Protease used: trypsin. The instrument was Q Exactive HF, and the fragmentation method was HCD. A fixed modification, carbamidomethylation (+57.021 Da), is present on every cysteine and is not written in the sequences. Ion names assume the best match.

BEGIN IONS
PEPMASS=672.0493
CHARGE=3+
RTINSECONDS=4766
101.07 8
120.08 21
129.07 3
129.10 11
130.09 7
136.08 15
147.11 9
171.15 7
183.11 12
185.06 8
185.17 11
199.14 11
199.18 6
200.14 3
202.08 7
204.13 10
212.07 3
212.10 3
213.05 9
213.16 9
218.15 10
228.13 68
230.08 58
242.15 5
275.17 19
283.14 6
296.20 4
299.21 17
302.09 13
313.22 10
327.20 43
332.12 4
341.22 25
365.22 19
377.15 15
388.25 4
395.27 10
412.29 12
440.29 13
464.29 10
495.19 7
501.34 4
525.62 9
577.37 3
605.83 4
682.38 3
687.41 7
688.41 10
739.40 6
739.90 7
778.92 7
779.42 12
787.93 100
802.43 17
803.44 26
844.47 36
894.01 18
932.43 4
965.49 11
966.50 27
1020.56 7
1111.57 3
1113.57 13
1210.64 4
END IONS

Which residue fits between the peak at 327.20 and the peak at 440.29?
With a residue mass of 113.08, leucine or isoleucine (L/I) matches the gap of 113.09.

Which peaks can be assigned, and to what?
147.11 -> y1, 218.15 -> y2, 365.22 -> y3, 183.11 -> y3^2, 464.29 -> y4, 577.37 -> y5, 1020.56 -> y9, 682.38 -> y13^2, 739.40 -> y14^2, 787.93 -> y15^2, 844.47 -> y16^2, 894.01 -> y17^2, 129.07 -> b2, 228.13 -> b3, 327.20 -> b4, 440.29 -> b5, 129.10 -> y1-18, 130.09 -> y1-17, 778.92 -> y15-18^2, 779.42 -> y15-17^2, 101.07 -> a2, 200.14 -> a3, 299.21 -> a4, 412.29 -> a5, 171.15 -> int VV-28, 185.17 -> int VL-28, 199.14 -> int VV, 212.10 -> int PN, 213.16 -> int VL, 120.08 -> Imm-F, 739.90 -> y14^2 iso1

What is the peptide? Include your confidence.
- GAVVLPNGTGKDQTVIVFAK: 99%
Looks chimeric with: DNFYDGELLAGK (2+), giving 204.13 -> y2, 230.08 -> b2, 275.17 -> y3, 377.15 -> b3, 388.25 -> y4, 501.34 -> y5, 687.41 -> y7, 802.43 -> y8, 965.49 -> y9